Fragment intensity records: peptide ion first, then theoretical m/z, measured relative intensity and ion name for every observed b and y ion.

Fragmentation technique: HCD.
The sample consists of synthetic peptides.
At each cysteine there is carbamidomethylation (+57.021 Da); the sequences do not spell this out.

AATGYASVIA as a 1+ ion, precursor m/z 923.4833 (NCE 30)
[143.081, 0.06] = b2
[203.139, 0.20] = y2
[244.129, 0.18] = b3
[301.151, 0.27] = b4
[464.214, 1.00] = b5
[535.251, 0.65] = b6
[622.283, 0.49] = b7
[721.352, 0.25] = b8

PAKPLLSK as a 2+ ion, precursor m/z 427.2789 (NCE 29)
[147.113, 0.31] = y1
[169.097, 0.28] = b2
[234.145, 0.36] = y2
[297.192, 0.19] = b3
[343.234, 0.08] = y6(2+)
[347.229, 0.18] = y3
[354.226, 0.01] = b7(2+)
[378.753, 0.02] = y7(2+)
[460.313, 0.05] = y4
[507.329, 0.04] = b5
[557.366, 1.00] = y5
[620.413, 0.12] = b6
[685.461, 0.42] = y6
[707.445, 0.05] = b7
[756.498, 0.38] = y7

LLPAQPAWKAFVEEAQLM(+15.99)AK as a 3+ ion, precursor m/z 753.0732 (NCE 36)
[147.113, 0.50] = y1
[218.150, 0.58] = y2
[227.175, 0.83] = b2
[324.228, 0.17] = b3
[365.185, 1.00] = y3
[395.265, 0.42] = b4
[478.269, 0.83] = y4
[606.328, 0.50] = y5
[677.365, 0.92] = y6
[690.863, 0.25] = y12(2+)
[783.903, 0.17] = y13(2+)
[806.408, 0.67] = y7
[819.421, 0.04] = y14(2+)
[867.948, 0.62] = y15(2+)
[935.450, 1.00] = y8
[967.496, 0.08] = y17(2+)
[1016.022, 0.12] = y18(2+)
[1034.519, 0.62] = y9
[1181.587, 0.58] = y10
[1252.624, 0.75] = y11
[1380.719, 0.21] = y12
[1566.798, 0.08] = y13
[1734.888, 0.08] = y15

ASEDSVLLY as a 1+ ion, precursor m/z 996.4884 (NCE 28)
[159.076, 0.08] = b2
[182.081, 0.03] = y1
[288.119, 0.05] = b3
[295.165, 0.14] = y2
[403.146, 0.59] = b4
[408.249, 0.05] = y3
[490.178, 0.36] = b5
[507.318, 0.03] = y4
[589.246, 0.93] = b6
[702.330, 1.00] = b7
[815.415, 0.36] = b8

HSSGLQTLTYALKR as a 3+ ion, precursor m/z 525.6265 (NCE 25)
[175.119, 0.23] = y1
[225.098, 0.27] = b2
[244.171, 0.04] = y4(2+)
[303.214, 0.08] = y2
[305.651, 0.19] = b6(2+)
[325.703, 0.23] = y5(2+)
[356.175, 0.46] = b7(2+)
[369.152, 0.08] = b4
[376.227, 0.38] = y6(2+)
[412.717, 0.12] = b8(2+)
[416.298, 0.19] = y3
[432.769, 0.19] = y7(2+)
[463.241, 0.38] = b9(2+)
[482.236, 0.35] = b5
[483.293, 0.19] = y8(2+)
[487.335, 0.46] = y4
[547.322, 0.08] = y9(2+)
[610.294, 0.35] = b6
[632.375, 0.04] = y11(2+)
[650.398, 0.62] = y5
[675.891, 0.38] = y12(2+)
[711.342, 0.46] = b7
[719.407, 0.50] = y13(2+)
[751.446, 1.00] = y6
[824.426, 0.12] = b8
[864.530, 0.15] = y7
[925.474, 0.04] = b9
[965.578, 0.15] = y8

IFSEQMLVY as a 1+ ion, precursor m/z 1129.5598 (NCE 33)
[182.081, 0.04] = y1
[261.160, 0.72] = b2
[281.150, 0.12] = y2
[348.192, 0.44] = b3
[477.234, 0.27] = b4
[605.293, 0.53] = b5
[736.333, 1.00] = b6
[849.417, 0.13] = b7
[948.486, 0.04] = b8

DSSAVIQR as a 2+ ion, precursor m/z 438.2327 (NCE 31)
[175.119, 0.32] = y1
[203.066, 0.21] = b2
[258.169, 0.04] = y4(2+)
[290.098, 0.04] = b3
[303.178, 0.24] = y2
[361.135, 0.08] = b4
[416.262, 0.91] = y3
[460.204, 0.03] = b5
[515.330, 1.00] = y4
[586.367, 0.65] = y5
[673.399, 0.86] = y6

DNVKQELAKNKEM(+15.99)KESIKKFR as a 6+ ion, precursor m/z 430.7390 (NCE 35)
[175.119, 1.00] = y1
[225.645, 0.13] = y3(2+)
[229.124, 0.03] = b4(2+)
[230.077, 0.36] = b2
[260.169, 0.01] = y6(3+)
[289.692, 0.24] = y4(2+)
[303.184, 0.06] = y7(3+)
[322.187, 0.63] = y2
[329.146, 0.05] = b3
[345.882, 0.01] = y8(3+)
[346.234, 0.06] = y5(2+)
[389.750, 0.30] = y6(2+)
[394.894, 0.08] = y9(3+)
[437.908, 0.02] = y10(3+)
[450.282, 0.94] = y3
[454.272, 0.17] = y7(2+)
[480.606, 0.08] = y11(3+)
[518.319, 0.14] = y8(2+)
[518.620, 0.26] = y12(3+)
[561.319, 0.19] = y13(3+)
[578.377, 0.36] = y4
[584.998, 0.23] = y14(3+)
[591.837, 0.09] = y9(2+)
[622.693, 0.05] = y15(3+)
[656.358, 0.08] = y10(2+)
[665.707, 0.04] = y16(3+)
[691.461, 0.03] = y5
[720.406, 0.06] = y11(2+)
[777.427, 0.08] = y12(2+)
[778.493, 0.10] = y6
[841.475, 0.03] = y13(2+)
[907.536, 0.06] = y7